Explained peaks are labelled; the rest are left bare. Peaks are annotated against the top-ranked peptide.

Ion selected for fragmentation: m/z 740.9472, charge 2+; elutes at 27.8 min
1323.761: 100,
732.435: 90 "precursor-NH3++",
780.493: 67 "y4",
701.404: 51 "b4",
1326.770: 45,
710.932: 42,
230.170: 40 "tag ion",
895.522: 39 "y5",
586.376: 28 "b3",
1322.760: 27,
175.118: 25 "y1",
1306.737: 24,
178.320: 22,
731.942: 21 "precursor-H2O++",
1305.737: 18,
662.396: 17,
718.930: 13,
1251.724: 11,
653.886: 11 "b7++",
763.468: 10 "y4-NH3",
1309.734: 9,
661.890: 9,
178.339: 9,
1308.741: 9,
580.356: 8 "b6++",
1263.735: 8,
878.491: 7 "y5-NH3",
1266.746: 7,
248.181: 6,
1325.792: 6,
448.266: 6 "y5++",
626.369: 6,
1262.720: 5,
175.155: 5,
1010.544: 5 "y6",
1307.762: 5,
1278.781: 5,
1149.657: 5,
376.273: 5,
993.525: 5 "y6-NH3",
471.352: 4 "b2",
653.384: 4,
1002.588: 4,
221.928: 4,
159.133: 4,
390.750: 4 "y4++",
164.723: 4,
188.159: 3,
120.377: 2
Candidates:
- (tmt)-KLDDTK(tmt)FR (0.55)
- K(tmt)LDDTK(tmt)FR (0.05)
Measured neutral mass: 1479.880 Da

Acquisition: The sample was sourced from Homo sapiens. Conditions of this sample: material: cultured cells. Proteins were cut into peptides with trypsin. Fragmentation was carried out by HCD, with Orbitrap Fusion Lumos as the instrument.